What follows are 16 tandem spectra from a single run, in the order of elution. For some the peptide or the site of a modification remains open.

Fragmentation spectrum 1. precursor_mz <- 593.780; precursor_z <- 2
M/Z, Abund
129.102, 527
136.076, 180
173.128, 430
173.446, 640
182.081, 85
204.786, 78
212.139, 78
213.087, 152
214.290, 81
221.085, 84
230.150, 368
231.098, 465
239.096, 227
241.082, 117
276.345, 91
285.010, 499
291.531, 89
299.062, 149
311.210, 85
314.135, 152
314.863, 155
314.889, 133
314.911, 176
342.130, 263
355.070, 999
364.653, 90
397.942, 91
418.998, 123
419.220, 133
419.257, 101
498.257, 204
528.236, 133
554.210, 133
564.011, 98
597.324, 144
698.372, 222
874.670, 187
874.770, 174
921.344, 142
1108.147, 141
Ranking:
1. EETETVTKSY (0.90)
Share of listed intensity explained: 20%; Neutral mass: 1185.545 Da
Labelled peaks:
y1	182.08
y4	498.26
y5	597.32
y6	698.37
b2-H2O	241.08
b3-H2O	342.13
a2	231.10
Imm-Y	136.08

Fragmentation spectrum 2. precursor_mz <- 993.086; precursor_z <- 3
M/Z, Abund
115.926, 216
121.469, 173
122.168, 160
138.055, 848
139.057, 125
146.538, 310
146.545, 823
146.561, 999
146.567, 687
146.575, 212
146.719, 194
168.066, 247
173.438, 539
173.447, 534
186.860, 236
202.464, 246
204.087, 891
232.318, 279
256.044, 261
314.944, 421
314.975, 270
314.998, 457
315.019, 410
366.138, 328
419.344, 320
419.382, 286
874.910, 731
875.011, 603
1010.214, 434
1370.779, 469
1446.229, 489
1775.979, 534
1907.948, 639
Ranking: unassigned
Neutral mass: 2976.236 Da

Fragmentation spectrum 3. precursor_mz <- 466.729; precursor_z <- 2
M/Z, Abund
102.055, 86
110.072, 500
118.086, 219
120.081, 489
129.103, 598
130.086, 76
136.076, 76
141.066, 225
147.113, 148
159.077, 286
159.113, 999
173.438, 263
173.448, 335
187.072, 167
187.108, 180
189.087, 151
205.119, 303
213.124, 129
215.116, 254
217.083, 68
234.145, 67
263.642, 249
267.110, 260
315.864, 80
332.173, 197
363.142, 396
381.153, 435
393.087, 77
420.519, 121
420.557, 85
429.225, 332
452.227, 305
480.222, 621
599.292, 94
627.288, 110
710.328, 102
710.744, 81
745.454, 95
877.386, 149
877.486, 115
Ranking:
1. HENVFTSV (0.95)
Share of listed intensity explained: 43%; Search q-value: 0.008; Taxon: Homo sapiens; Neutral mass: 931.443 Da
Labelled peaks:
y1	118.09
y2	205.12
b2	267.11
b3	381.15
b4	480.22
b5	627.29
y2-H2O	187.11
b3-H2O	363.14
b6-H2O	710.33
a4	452.23
a5	599.29
Imm-E	102.06
Imm-H	110.07
Imm-F	120.08

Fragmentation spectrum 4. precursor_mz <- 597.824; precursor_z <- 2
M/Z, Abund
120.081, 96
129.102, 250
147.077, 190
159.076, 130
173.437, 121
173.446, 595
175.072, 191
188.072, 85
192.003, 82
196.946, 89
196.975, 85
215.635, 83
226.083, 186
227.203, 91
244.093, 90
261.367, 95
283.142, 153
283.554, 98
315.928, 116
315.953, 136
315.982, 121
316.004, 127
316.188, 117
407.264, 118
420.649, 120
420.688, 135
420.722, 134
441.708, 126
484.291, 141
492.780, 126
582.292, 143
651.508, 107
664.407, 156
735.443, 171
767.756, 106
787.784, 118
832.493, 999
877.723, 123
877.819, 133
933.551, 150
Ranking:
1. SSSTPATGVFLK (0.99)
Share of listed intensity explained: 37%; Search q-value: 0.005; Taxon: Homo sapiens; Neutral mass: 1193.633 Da
Labelled peaks:
y3	407.26
y6	664.41
y7	735.44
y8	832.49
y9	933.55
b2	175.07
y1-H2O	129.10
b3-H2O	244.09
a2	147.08
Imm-F	120.08

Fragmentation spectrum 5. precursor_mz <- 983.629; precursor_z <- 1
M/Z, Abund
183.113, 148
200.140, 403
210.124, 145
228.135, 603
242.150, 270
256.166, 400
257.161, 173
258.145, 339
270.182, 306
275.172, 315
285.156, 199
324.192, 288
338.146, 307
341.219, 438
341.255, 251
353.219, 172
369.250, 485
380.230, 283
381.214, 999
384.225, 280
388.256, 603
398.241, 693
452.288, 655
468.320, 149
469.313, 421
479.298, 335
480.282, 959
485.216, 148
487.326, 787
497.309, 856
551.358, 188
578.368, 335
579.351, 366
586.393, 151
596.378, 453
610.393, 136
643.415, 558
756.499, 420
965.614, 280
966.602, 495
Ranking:
1. VAVAGVVLAKG (0.99)
Share of listed intensity explained: 61%; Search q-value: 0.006; Taxon: Homo sapiens; Neutral mass: 982.622 Da
Labelled peaks:
y3	275.17
y4	388.26
y5	487.33
y6	586.39
y7	643.42
b3	270.18
b4	341.22
b5	398.24
b6	497.31
b7	596.38
y3-H2O	257.16
b5-H2O	380.23
b6-H2O	479.30
b7-H2O	578.37
a6	469.31
precursor-H2O	965.61
precursor-NH3	966.60
internal-AK	200.14
internal-VAG	228.14
internal-AVA	242.15
internal-GVV	256.17
internal-GVVL	369.25

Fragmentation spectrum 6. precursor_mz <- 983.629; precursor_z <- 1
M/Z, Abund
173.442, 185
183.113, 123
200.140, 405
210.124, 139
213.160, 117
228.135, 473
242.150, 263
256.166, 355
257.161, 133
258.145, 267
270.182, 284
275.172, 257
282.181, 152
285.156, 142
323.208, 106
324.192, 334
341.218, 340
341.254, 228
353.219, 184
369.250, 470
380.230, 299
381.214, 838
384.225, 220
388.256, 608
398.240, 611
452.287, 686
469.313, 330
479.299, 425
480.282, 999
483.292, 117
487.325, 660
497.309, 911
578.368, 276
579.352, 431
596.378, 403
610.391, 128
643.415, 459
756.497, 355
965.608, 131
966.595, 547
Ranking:
1. VAVAGVVLAKG (0.99)
Share of listed intensity explained: 61%; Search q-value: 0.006; Taxon: Homo sapiens; Neutral mass: 982.622 Da
Labelled peaks:
y3	275.17
y4	388.26
y5	487.33
y7	643.42
b3	270.18
b4	341.22
b5	398.24
b6	497.31
b7	596.38
y3-H2O	257.16
b5-H2O	380.23
b6-H2O	479.30
b7-H2O	578.37
a6	469.31
precursor-H2O	965.61
precursor-NH3	966.60
internal-AK	200.14
internal-VL	213.16
internal-VAG	228.14
internal-AVA	242.15
internal-GVV	256.17
internal-GVVL	369.25

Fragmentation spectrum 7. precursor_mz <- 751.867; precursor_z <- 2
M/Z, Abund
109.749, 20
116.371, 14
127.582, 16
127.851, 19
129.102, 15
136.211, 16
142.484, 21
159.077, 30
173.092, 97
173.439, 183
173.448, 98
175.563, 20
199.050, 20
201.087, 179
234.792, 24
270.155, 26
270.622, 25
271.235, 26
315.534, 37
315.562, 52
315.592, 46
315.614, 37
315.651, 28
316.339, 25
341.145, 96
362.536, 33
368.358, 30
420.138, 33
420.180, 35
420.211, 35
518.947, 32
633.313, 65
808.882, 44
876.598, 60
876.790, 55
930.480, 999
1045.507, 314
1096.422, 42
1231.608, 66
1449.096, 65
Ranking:
1. AEASVDPSLSWGQR (0.90)
Share of listed intensity explained: 60%; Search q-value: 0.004; Taxon: Homo sapiens; Neutral mass: 1501.719 Da
Labelled peaks:
y5	633.31
y8	930.48
y9	1045.51
y11	1231.61
b2	201.09
b4-H2O	341.15
a2	173.09
internal-AS	159.08

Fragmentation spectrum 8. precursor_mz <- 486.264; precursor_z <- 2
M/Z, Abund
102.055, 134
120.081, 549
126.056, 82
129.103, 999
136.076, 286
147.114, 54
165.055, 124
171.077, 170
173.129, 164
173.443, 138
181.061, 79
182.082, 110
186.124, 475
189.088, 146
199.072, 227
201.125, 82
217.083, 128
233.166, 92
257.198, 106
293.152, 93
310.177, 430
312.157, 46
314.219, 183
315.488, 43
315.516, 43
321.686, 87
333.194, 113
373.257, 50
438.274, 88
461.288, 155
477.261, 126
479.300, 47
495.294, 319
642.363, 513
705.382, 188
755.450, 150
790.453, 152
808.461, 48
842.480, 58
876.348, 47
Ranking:
1. ESLFGKKY (0.99)
Share of listed intensity explained: 69%; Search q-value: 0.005; Taxon: Homo sapiens; Neutral mass: 970.513 Da
Labelled peaks:
y1	182.08
y2	310.18
y3	438.27
y4	495.29
y5	642.36
y5++	321.69
y6	755.45
y7	842.48
b2	217.08
b7	790.45
y2-NH3	293.15
b2-H2O	199.07
b3-H2O	312.16
a1	102.06
a2	189.09
precursor-H2O++	477.26
internal-SL-CO	173.13
internal-GK	186.12
internal-SL	201.13
internal-KK	257.20
internal-GKK	314.22
internal-FGK	333.19
internal-FGKK	461.29
Imm-F	120.08
Imm-Y	136.08

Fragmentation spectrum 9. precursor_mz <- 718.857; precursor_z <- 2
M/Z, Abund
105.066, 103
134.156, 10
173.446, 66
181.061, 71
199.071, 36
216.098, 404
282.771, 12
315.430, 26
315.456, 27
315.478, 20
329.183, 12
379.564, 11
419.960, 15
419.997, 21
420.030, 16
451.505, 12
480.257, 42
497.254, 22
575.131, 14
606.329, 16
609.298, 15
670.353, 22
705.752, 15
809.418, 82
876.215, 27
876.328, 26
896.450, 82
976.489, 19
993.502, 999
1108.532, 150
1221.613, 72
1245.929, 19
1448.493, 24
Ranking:
1. SQIDPSSIERAYA (0.99)
Share of listed intensity explained: 77%; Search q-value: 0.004; Taxon: Homo sapiens; Neutral mass: 1435.699 Da
Labelled peaks:
y4	480.26
y5	609.30
y7	809.42
y8	896.45
y9	993.50
y9++	497.25
y10	1108.53
y11	1221.61
b2	216.10
b3	329.18
b2-NH3	199.07
internal-PSSIER	670.35

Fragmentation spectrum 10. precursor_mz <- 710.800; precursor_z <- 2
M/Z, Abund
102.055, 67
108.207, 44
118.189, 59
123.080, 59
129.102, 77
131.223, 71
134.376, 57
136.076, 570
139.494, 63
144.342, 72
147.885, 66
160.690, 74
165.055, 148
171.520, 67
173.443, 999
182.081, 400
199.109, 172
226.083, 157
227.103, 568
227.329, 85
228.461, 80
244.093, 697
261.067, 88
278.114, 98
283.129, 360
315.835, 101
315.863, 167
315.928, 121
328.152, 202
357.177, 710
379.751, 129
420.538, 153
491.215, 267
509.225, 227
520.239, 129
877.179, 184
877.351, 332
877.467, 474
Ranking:
1. NEIYNYDPETY (0.98)
Share of listed intensity explained: 55%; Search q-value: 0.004; Taxon: Homo sapiens; Neutral mass: 1419.585 Da
Labelled peaks:
y1	182.08
y2	283.13
y4	509.23
b2	244.09
b3	357.18
b4	520.24
y4-H2O	491.22
b2-H2O	226.08
internal-PE-CO	199.11
internal-PE	227.10
internal-YN	278.11
internal-PET	328.15
Imm-E	102.06
Imm-Y	136.08

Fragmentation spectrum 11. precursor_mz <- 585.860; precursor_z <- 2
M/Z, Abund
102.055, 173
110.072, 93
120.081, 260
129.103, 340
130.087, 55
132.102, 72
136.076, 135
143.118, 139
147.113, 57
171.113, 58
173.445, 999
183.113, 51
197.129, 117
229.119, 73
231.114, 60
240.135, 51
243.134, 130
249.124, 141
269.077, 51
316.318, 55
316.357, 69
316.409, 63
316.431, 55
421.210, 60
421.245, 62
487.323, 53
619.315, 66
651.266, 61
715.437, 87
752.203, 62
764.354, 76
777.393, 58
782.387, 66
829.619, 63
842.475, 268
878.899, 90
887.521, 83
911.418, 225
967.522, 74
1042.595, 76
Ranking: no peptide assigned
Neutral mass: 1169.705 Da

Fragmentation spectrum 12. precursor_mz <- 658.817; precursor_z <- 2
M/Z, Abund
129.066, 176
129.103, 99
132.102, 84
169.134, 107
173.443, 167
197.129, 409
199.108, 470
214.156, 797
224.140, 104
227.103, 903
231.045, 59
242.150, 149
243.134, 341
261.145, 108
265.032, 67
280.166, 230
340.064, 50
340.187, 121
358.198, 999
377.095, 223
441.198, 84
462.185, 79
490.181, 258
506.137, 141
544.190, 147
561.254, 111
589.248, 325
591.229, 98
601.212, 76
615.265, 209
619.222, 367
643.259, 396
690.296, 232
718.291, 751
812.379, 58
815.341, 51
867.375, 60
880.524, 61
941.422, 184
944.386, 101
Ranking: unknown
Neutral mass: 1315.619 Da

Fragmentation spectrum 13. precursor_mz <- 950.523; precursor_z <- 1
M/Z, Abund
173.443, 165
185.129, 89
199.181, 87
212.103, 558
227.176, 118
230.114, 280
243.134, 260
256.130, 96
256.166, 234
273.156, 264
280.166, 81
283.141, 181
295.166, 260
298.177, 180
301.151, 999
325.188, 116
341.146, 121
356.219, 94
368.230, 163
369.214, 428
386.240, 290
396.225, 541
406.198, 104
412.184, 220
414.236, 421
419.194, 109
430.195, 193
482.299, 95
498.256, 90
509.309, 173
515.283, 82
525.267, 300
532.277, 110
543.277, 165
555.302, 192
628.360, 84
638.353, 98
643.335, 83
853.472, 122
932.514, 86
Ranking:
1. GTAAILEYL (0.90)
Share of listed intensity explained: 48%; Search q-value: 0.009; Taxon: Homo sapiens; Neutral mass: 949.516 Da
Labelled peaks:
y2	295.17
b3	230.11
b4	301.15
b5	414.24
y3-H2O	406.20
b4-H2O	283.14
b5-H2O	396.23
b6-H2O	509.31
b7-H2O	638.35
a4	273.16
a5	386.24
precursor-H2O	932.51
internal-AAI	256.17
internal-ILE	356.22

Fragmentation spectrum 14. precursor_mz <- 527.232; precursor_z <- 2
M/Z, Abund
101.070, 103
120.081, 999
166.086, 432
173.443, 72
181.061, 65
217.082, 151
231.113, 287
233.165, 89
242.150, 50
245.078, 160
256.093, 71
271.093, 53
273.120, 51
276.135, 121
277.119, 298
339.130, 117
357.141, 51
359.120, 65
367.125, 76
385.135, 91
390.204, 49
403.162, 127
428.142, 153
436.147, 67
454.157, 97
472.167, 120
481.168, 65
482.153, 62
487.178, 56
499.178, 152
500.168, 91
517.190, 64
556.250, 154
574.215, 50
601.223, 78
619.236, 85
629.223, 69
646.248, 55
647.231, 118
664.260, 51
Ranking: no confident match
Neutral mass: 1052.449 Da

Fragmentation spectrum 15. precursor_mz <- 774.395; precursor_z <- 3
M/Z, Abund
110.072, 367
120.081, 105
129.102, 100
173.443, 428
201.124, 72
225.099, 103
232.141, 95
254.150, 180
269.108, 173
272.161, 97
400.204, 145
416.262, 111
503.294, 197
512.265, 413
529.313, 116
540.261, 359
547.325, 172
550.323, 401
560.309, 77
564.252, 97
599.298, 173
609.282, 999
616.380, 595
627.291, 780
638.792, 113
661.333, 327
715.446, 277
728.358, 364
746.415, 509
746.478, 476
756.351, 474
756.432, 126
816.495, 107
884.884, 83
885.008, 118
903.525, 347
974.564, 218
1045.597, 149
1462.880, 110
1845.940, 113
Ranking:
1. AFLEVNEEGSEAAASTVISIAGR (0.90)
Share of listed intensity explained: 25%; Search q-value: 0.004; Taxon: Bos taurus; Neutral mass: 2320.163 Da
Labelled peaks:
y2	232.14
y4	416.26
y5	503.29
y6	616.38
y7	715.45
y8	816.50
y9	903.53
y10	974.56
y11	1045.60
b5	560.31
internal-SIA-H2O	254.15
internal-SIA	272.16
Imm-F	120.08

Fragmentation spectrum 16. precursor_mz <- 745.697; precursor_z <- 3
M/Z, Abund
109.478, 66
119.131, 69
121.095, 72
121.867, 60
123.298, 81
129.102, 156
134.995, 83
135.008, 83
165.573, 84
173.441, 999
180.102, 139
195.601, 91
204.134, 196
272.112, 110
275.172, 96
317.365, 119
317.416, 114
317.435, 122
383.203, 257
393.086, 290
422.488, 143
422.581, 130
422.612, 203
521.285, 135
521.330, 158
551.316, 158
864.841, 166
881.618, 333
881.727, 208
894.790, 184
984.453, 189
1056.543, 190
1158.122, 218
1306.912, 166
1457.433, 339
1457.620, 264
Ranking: no peptide assigned
Neutral mass: 2234.069 Da

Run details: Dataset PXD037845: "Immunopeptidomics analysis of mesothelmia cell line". Species: Homo sapiens. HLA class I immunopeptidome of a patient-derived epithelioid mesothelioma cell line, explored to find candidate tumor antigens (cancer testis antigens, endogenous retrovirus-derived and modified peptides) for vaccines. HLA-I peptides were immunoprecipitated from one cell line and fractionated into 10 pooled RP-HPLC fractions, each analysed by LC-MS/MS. No protease was added before measurement. The peptides were measured on Orbitrap Fusion.